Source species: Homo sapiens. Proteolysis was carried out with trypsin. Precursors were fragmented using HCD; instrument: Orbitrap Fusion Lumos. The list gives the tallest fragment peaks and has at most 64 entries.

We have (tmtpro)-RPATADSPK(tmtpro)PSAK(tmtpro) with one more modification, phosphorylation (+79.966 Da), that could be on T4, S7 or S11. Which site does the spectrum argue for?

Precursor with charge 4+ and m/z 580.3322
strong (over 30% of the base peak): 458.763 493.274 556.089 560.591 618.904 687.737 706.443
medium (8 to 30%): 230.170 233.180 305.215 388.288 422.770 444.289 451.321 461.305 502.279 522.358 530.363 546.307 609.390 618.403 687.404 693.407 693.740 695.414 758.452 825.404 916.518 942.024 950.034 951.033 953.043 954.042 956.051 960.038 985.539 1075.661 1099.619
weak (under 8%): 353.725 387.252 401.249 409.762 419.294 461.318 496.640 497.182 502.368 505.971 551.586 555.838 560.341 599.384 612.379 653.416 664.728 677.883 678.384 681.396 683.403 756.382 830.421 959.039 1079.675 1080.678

A fit to b5 2+ at 401.249, b6 2+ at 458.763 and b6 at 916.518 is obtained with S7 and not with T4. The evidence from y4 2+ at 353.725, y6 2+ at 618.403 and y4 at 706.443 fits S7 and not S11. It sits on S7: (tmtpro)-RPATADS(ph)PK(tmtpro)PSAK(tmtpro).

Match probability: 99%
Fragment ions: {"y1": 451.321, "y2": 522.358, "y3": 609.390, "y4": 706.443, "y4 2+": 353.725, "y6 2+": 618.403, "b1": 461.318, "b5 2+": 401.249, "b6": 916.518, "b6 2+": 458.763, "b3-NH3": 612.379, "b7-H3PO4": 985.539, "b7-H3PO4 2+": 493.274, "precursor-H3PO4 4+": 555.838, "whole tag": 305.215, "y6 2+ isotope": 618.904}